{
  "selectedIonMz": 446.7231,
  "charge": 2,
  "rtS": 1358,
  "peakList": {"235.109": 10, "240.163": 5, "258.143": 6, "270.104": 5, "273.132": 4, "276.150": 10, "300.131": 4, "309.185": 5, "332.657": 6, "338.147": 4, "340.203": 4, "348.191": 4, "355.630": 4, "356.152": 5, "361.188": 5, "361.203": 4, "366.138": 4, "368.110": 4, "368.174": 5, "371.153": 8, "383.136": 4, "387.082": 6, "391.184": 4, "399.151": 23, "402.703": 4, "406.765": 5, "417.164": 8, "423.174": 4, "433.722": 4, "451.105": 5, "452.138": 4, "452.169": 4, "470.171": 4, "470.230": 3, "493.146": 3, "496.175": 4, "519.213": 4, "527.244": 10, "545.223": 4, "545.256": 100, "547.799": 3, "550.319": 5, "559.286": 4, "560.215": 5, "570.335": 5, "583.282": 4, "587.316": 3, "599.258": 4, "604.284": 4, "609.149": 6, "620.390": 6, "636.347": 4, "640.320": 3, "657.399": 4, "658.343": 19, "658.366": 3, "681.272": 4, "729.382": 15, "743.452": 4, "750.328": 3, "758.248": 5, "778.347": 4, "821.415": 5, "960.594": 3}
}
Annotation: 235.109 (b2); 258.143 (y2-H2O); 273.132 (y5 2+); 348.191 (b3); 391.184 (y3); 399.151 (int. PGDE); 527.244 (y5-H2O); 545.256 (y5); 658.343 (y6); 729.382 (y7)
Interpretation: YALPGDEK (very high)
Modified residues: none | Elemental formula: C40H61N9O14 | Mass error: -2.4 ppm | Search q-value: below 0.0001 | Protein's organism: Caulobacter vibrioides | Residues whose order the peaks leave open: P4-G5, D6-K8

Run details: Sample from Caulobacter vibrioides NA1000. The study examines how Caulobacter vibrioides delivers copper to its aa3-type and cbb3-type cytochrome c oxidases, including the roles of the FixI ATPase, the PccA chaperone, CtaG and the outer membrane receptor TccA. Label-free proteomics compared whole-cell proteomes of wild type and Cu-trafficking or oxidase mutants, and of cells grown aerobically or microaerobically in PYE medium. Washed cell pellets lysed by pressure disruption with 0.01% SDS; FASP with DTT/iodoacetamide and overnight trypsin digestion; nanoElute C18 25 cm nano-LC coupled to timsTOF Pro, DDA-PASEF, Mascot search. The protein sample was treated with trypsin for digestion. What were the spectra measured on? timsTOF Pro.